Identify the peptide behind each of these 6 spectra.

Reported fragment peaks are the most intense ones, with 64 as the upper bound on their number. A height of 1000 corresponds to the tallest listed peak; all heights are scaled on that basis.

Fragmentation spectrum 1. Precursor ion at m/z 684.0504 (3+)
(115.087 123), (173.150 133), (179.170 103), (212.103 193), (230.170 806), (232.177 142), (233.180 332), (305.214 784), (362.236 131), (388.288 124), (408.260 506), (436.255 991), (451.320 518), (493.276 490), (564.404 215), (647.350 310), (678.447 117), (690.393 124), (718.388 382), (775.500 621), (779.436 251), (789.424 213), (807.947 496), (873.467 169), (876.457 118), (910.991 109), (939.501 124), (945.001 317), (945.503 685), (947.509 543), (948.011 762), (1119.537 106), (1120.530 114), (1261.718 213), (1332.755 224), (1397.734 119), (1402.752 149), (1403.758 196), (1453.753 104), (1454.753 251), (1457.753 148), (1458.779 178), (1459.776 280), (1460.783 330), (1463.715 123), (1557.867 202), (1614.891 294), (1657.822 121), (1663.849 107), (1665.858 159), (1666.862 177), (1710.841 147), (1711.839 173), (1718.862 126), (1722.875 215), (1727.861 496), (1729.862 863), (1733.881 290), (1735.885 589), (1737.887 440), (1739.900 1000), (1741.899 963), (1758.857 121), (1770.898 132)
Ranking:
1. (tmtpro)-MGPGAASGGERPNLK(tmtpro) (very high, 99%)
PTMs: a TMTpro tag on the N-terminus and a TMTpro tag on K15
Intensity explained: 37%
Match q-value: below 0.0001
Residues the ladder does not order: P3-G4, G8-E10
Peak labels: y1 +K(tmtpro) (451.320) | y2 +L (564.404) | y3 +N (678.447) | y4 +P (775.500) | y9 (1261.718) | y10 +A (1332.755) | y13 +PGA (1557.867) | y13^2+ (779.436) | y14 +G (1614.891) | y14^2+ (807.947) | b1 +(tmtpro)-M (436.255) | b2 +G (493.276) | b4 +PG (647.350) | b5 +A (718.388) | b6 +A (789.424) | b7 +S (876.457) | b10 +GGE (1119.537) | a1 (408.260) | a5 (690.393) | int GPG (212.103) | cleaved tag (305.214)

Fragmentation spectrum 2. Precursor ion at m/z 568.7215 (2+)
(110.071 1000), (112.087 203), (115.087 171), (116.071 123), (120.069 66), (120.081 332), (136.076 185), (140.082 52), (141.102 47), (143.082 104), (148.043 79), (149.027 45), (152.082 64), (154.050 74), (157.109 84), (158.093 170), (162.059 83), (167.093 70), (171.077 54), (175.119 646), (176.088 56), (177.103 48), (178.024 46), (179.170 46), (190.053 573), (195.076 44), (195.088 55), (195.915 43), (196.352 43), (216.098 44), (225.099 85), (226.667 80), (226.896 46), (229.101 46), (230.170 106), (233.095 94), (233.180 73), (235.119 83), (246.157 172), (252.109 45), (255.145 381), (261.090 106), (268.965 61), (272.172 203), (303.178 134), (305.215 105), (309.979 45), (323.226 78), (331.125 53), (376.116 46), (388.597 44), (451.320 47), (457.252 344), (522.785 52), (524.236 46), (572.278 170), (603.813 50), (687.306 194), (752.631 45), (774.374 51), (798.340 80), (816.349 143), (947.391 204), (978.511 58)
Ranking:
1. (ac)-M(ox)MEDDGQPR (very high, 99%)
PTMs: acetylation on the N-terminus and oxidation on M1
Intensity explained: 43%
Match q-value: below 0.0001
Source protein: Nucleolysin TIAR (TIAL1, Q01085)
Residues the ladder does not order: G6-Q7
Peak labels: y1 +R (175.119) | y2 +P (272.172) | y4 +GQ (457.252) | y5 +D (572.278) | y6 +D (687.306) | y7 +E (816.349) | y8 +M (947.391) | b1 +(ac)-M(ox) (190.053) | y1-H2O (157.109) | y1-NH3 (158.093) | y2-NH3 (255.145) | y7-H2O (798.340) | a1 (162.059) | int MED (376.116) | imm(R-NH3) (112.087)

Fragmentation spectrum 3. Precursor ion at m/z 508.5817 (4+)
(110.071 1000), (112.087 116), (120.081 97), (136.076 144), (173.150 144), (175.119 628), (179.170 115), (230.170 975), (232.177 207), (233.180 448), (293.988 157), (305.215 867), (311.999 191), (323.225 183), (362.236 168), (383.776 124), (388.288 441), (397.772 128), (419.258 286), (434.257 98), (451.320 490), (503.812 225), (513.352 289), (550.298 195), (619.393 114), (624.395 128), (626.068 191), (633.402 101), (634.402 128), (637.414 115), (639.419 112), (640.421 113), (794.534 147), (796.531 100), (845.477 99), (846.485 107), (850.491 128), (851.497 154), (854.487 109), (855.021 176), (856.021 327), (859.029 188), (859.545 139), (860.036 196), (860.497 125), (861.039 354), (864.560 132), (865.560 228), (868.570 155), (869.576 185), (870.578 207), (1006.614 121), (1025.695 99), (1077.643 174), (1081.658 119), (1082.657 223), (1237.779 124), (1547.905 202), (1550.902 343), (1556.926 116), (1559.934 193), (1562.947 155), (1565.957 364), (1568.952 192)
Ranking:
1. (tmtpro)-GK(tmtpro)PDAAK(tmtpro)K(tmtpro) (high, 90%)
PTMs: a TMTpro tag on the N-terminus, a TMTpro tag on K2, a TMTpro tag on K7 and a TMTpro tag on K8
Intensity explained: 19%
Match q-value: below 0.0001
Source protein: High mobility group protein B1 (HMGB1, P09429)
Residues the ladder does not order: P3-D4, A5-K7
Peak labels: y1 +K(tmtpro) (451.320) | y4 +AAK(tmtpro) (1025.695) | y4^2+ (513.352) | y6 +PD (1237.779) | y6^2+ (619.393) | b1 +(tmtpro)-G (362.236) | b2 +K(tmtpro) (794.534) | b2^2+ (397.772) | b4 +PD (1006.614) | b4^2+ (503.812) | cleaved tag (305.215)

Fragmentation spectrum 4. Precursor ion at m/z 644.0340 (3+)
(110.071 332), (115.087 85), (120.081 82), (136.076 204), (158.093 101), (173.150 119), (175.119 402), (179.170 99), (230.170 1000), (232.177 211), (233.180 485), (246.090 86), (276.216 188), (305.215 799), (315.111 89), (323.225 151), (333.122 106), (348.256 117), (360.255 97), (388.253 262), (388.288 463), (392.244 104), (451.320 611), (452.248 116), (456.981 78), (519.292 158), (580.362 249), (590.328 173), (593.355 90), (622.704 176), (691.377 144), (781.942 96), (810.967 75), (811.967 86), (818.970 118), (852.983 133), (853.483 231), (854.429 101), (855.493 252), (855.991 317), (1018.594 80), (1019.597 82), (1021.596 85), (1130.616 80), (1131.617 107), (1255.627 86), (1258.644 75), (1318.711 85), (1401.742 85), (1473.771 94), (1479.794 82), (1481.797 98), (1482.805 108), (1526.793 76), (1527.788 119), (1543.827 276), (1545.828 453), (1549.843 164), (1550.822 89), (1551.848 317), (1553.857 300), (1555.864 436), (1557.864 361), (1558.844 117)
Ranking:
1. (tmtpro)-M(ox)MATYK(tmtpro)EK(tmtpro) (high, 85%)
PTMs: a TMTpro tag on the N-terminus, oxidation on M1, a TMTpro tag on K6 and a TMTpro tag on K8
Intensity explained: 21%
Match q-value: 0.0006
Source protein: Succinate dehydrogenase [ubiquinone] iron-sulfur subunit, mitochondrial (SDHB, P21912)
Residues the ladder does not order: M2-K6
Peak labels: y1 +K(tmtpro) (451.320) | y2 +E (580.362) | b1 +(tmtpro)-M(ox) (452.248) | b7 (1479.794) | b2-CH4SO (519.292) | b3-CH4SO (590.328) | b4-CH4SO (691.377) | precursor-CH4SO^3+ (622.704) | imm(Y) (136.076) | cleaved tag (305.215)

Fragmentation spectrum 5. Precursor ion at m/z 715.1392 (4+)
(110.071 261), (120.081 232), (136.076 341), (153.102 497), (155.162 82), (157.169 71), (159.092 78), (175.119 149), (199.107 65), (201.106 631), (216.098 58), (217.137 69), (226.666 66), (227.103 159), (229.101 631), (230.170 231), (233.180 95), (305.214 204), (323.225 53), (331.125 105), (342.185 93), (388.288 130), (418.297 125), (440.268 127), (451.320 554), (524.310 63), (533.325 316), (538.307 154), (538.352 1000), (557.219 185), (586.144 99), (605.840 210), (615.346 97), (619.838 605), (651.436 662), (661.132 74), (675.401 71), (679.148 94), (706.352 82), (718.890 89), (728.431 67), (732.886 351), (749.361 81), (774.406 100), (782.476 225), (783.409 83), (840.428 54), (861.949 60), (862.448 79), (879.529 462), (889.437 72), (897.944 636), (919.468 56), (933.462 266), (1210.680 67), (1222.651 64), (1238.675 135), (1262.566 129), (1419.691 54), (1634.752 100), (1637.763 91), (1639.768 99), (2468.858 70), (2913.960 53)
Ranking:
1. (tmtpro)-LDVRDTAYPETNDAIPMISK(tmtpro) (very high, 99%)
PTMs: a TMTpro tag on the N-terminus and a TMTpro tag on K20
Intensity explained: 68%
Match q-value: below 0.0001
Source protein: Structural maintenance of chromosomes protein 3 (SMC3, Q9UQE7)
Residues the ladder does not order: V3-A7, P9-E10
Peak labels: y1 +K(tmtpro) (451.320) | y2 +S (538.352) | y3 +I (651.436) | y4 +M (782.476) | y5 +P (879.529) | y5^2+ (440.268) | b1 +(tmtpro)-L (418.297) | b2 +D (533.325) | b7^2+ (538.307) | b8 +Y (1238.675) | b8^2+ (619.838) | b10^2+ +PE (732.886) | b11^2+ +T (783.409) | b12^2+ +N (840.428) | b13^2+ +D (897.944) | b14^2+ +A (933.462) | b11-H2O^2+ (774.406) | b13-NH3^2+ (889.437) | a8 (1210.680) | int PE-CO (199.107) | int PM-CO (201.106) | int TN (216.098) | int PE (227.103) | int PM (229.101) | int TND (331.125) | int IPM (342.185) | int PETND (557.219) | imm(Y) (136.076) | cleaved tag (305.214)

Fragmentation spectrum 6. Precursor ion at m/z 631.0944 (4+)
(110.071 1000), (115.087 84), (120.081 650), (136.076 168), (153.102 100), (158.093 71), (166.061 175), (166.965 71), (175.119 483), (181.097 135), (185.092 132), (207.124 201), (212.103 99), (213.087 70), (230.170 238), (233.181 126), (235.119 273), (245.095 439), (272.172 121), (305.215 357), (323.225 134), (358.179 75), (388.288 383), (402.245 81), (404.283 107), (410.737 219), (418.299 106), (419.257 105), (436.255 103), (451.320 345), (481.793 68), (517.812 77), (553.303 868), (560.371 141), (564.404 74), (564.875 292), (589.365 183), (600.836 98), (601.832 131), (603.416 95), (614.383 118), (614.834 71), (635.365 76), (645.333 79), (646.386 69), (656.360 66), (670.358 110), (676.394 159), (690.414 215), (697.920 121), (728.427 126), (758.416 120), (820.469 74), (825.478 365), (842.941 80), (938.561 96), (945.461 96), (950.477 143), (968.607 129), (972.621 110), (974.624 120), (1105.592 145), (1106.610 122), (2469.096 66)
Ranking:
1. (tmtpro)-RMLDGLDPHPM(ox)LPNYK(tmtpro) (very high, 98%)
PTMs: a TMTpro tag on the N-terminus, oxidation on M11 and a TMTpro tag on K16
Intensity explained: 37%
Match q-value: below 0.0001
Source protein: DNA topoisomerase 2-beta (TOP2B, Q02880)
Residues the ladder does not order: R1-D4, G5-D7, P10-M11
Peak labels: y1 +K(tmtpro) (451.320) | y2 +Y (614.383) | y3 +N (728.427) | y4 +P (825.478) | y5 +L (938.561) | b4 (820.469) | b4^2+ (410.737) | b7 +GLD (1105.592) | b7^2+ (553.303) | b8^2+ +P (601.832) | b9^2+ +H (670.358) | y12-NH3^2+ (842.941) | int PM(ox)L (358.179) | imm(H) (110.071) | imm(Y) (136.076) | cleaved tag (305.215)

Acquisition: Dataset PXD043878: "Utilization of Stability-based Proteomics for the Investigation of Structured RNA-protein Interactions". In terms of species, the sample is from Homo sapiens. Sample details: strain: LNCaP; material: nuclear lysate. Protein digestion was performed with trypsin. The spectra come from Orbitrap Exploris 480, and fragmentation was by HCD.